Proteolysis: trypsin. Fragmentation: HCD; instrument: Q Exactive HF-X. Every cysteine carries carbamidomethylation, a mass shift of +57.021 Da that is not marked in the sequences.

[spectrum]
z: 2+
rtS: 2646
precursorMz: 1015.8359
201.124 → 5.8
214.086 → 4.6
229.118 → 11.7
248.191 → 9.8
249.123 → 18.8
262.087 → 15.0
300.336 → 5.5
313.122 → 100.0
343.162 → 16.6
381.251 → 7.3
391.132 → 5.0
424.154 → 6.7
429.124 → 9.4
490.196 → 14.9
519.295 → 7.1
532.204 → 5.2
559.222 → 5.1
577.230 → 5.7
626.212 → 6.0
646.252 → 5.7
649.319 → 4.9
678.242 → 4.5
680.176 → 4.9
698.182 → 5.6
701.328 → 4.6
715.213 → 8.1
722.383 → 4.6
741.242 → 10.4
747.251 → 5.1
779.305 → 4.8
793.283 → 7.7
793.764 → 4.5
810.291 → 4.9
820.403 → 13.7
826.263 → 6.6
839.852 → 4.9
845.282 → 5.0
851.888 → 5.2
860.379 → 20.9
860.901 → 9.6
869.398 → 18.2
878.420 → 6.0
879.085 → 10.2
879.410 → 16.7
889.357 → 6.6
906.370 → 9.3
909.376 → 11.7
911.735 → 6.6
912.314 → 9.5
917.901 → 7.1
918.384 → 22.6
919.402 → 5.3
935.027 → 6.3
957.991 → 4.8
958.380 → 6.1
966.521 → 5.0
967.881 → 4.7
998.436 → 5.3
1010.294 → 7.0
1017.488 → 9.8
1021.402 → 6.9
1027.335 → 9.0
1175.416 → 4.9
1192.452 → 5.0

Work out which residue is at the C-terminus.
Methionine [M].

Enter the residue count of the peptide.
17 residues in total.

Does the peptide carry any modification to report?
Yes. What should be reported: oxidation on M4, phosphorylation on S13 and oxidation on M17.

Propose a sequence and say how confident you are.
VENM[Oxidation]SSNQDGNDS[Phospho]DEFM[Oxidation] - 99%

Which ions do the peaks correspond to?
313.12 -> y2, 249.12 -> y2-CH4SO, 343.16 -> b3, 490.20 -> b4, 229.12 -> b2, 741.24 -> y6-H3PO4, 912.31 -> y8-H3PO4, 906.37 -> b8, 1027.34 -> y9-H3PO4, 1010.29 -> y8, 1021.40 -> b9, 424.15 -> y3-H2O, 626.21 -> y5-H3PO4, 201.12 -> a2, 577.23 -> b5, 646.25 -> b6-H2O, 559.22 -> b5-H2O, 1192.45 -> b11, 391.13 -> internal-ENM[Oxidation], 1175.42 -> b11-NH3